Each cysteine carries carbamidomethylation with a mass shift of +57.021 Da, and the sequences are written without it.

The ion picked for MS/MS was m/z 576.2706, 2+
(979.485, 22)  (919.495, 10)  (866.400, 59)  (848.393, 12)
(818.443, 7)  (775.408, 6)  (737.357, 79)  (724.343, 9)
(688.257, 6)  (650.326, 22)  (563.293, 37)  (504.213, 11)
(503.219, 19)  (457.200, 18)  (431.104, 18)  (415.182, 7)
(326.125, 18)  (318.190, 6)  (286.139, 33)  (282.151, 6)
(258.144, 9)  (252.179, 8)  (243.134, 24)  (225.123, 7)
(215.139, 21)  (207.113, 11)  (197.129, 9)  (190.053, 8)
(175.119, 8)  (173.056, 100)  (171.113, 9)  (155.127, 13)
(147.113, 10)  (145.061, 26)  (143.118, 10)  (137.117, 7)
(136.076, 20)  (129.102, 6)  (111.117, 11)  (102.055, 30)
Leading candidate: (carb)-EIESSPQYR
Assignment confidence: 0.99
Modifications: carbamylation on the N-terminus | Formula: C48H74N14O19 | Calculated monoisotopic mass: 1150.5255 Da | Intensity explained: 69% | Cleavages seen: 6 of 8 | Stretches of unproven order: P6-Y8
Assigned peaks:
  175.12 y(1)
  563.29 y(4)
  282.15 y(4)++
  650.33 y(5)
  737.36 y(6)
  866.40 y(7)
  979.49 y(8)
  173.06 b(1)
  286.14 b(2)
  415.18 b(3)
  848.39 y(7)-H2O
  145.06 a(1)
  258.14 a(2)
  215.14 internal-IE-CO
  225.12 internal-IE-H2O
  243.13 internal-IE
  102.06 Imm-E
  136.08 Imm-Y

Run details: Organism: Homo sapiens. Conditions of this sample: material: cells; strain: 143B.TK- and its rho0 derivative (mixed); method: SILAC labelling, Q Exactive; silac mix: rho0 cells versus parental 143B.TK- cells. Protein digestion was performed with trypsin. Fragmentation was done with HCD.